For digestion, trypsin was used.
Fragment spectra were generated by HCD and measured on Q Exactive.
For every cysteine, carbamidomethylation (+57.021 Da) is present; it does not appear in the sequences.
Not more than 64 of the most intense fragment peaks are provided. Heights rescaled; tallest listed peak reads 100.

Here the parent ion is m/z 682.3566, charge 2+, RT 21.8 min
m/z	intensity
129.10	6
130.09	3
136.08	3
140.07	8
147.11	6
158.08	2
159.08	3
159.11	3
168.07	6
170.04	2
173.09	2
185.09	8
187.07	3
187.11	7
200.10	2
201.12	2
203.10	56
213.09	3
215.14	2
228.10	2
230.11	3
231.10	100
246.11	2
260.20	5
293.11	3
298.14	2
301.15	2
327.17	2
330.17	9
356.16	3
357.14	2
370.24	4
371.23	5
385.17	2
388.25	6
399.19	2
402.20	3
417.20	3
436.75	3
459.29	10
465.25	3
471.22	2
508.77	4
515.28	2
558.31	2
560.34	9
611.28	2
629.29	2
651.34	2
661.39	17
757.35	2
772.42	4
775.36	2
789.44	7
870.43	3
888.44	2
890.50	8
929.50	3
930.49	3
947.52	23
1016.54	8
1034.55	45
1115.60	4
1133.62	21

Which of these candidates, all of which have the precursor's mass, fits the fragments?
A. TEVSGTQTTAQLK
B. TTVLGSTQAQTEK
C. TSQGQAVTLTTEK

A

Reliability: high
Peaks accounted for: 231.10 is b2, 203.10 is a2, 1034.55 is y10, 947.52 is y9, 1133.62 is y11, 661.39 is y6, 459.29 is y4, 560.34 is y5, 330.17 is b3, 1016.54 is y10-H2O, 890.50 is y8, 789.44 is y7, 187.11 is int VS, 388.25 is y3, 129.10 is y1-H2O, 147.11 is y1, 260.20 is y2, 371.23 is y3-NH3, 772.42 is y7-NH3, 370.24 is y3-H2O, 508.77 is y10-H2O++, 1115.60 is y11-H2O, 213.09 is b2-H2O, 465.25 is y9-H2O++, 159.11 is int VS-CO, 436.75 is y8-H2O++, 929.50 is y9-H2O, 159.08 is int GT, 417.20 is b4, 402.20 is int QTTA, 930.49 is y9-NH3, 130.09 is y1-NH3, 230.11 is int TQ, 200.10 is int AQ, 399.19 is b4-H2O, 228.10 is int SGT-H2O, 558.31 is y11-H2O++, 301.15 is int TAQ, 246.11 is int SGT, 173.09 is int TA